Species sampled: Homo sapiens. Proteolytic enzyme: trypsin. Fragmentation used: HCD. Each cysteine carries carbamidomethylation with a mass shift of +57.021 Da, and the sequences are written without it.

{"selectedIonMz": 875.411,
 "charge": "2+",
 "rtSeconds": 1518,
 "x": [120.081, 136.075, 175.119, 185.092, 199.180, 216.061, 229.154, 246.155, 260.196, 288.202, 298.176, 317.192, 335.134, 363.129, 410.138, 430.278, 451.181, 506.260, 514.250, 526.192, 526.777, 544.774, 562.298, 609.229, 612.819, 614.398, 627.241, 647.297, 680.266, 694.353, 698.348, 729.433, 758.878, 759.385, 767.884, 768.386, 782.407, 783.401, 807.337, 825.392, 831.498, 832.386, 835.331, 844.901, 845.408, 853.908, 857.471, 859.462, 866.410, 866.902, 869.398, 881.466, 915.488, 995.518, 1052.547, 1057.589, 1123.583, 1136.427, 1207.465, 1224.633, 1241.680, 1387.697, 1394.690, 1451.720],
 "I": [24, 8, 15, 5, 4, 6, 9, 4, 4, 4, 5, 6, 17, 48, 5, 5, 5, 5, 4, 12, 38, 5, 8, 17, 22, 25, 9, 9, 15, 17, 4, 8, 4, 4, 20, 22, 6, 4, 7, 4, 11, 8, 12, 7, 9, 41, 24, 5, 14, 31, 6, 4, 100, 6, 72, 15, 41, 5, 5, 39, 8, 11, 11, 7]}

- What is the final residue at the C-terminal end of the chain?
  Arginine, written R.

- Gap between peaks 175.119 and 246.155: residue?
  Observed 71.036, residue mass 71.037, matched to alanine (A).

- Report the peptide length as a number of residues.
  16 residues in total.

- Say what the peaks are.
  175.119,y1
246.155,y2
317.192,y3
430.278,y4
614.398,y6
915.488,y9
1052.547,y10
526.777,y10^2+
1123.583,y11
562.298,y11^2+
1224.633,y12
612.819,y12^2+
1387.697,y13
694.353,y13^2+
767.884,y14^2+
825.392,y15^2+
216.061,b2
363.129,b3
526.192,b4
627.241,b5
835.331,b7
1136.427,b10
1207.465,b11
758.878,y14-H2O^2+
609.229,b5-H2O
680.266,b6-H2O
335.134,a3
807.337,a7
866.410,p-H2O^2+
866.902,p-NH3^2+
120.081,imm(F)
136.075,imm(Y)
759.385,y14-H2O^2+ isotope
768.386,y14^2+ isotope

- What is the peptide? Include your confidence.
  #1 (+43.01)-GDFYTAHGEDALLAAR	confident